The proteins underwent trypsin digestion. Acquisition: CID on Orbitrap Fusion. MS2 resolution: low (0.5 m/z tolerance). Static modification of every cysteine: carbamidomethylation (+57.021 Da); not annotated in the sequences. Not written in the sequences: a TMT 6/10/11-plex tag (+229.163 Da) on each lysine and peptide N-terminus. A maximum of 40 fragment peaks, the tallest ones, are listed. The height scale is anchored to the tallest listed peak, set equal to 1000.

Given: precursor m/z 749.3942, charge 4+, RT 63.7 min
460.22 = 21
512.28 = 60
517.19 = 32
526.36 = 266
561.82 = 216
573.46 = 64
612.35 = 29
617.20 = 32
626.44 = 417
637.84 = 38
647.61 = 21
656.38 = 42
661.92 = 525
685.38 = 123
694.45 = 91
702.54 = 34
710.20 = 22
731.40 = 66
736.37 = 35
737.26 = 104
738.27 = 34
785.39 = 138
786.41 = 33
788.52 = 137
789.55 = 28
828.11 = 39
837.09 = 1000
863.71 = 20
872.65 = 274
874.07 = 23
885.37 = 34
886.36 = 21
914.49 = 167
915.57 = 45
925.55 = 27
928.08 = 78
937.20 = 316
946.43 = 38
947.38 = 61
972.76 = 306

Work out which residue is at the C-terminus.
Lysine, i.e. K.

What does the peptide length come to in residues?
It contains 21 residues.

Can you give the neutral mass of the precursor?
Multiplying (m/z − 1.00728) by 4 gives a neutral mass of 2993.548 Da.

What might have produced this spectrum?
{"ETPVEEHAEAPATEEKPGEEK": "firm"}

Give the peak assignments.
460.22 b2; 526.36 b7 2+ or y10 3+; 561.82 b8 2+; 626.44 b9 2+; 656.38 b4; 661.92 b10 2+; 694.45 y15 3+; 785.39 b5; 786.41 b5 M+1; 788.52 y5 or y10 2+; 837.09 y11 2+; 872.65 y12 2+; 914.49 b6; 915.57 b6 M+1; 925.55 b15 2+; 937.20 y13 2+; 972.76 y14 2+

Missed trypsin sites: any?
Missed cleavages: none.

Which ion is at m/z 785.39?
The peak at m/z 785.39 is the ion b5, which here means the first 5 residues (ETPVE), charge 1+.

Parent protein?
Hyaluronan/mRNA-binding protein domain-containing protein (PAPYR_10430, A0ABQ8U5Z8), residues 111 to 131.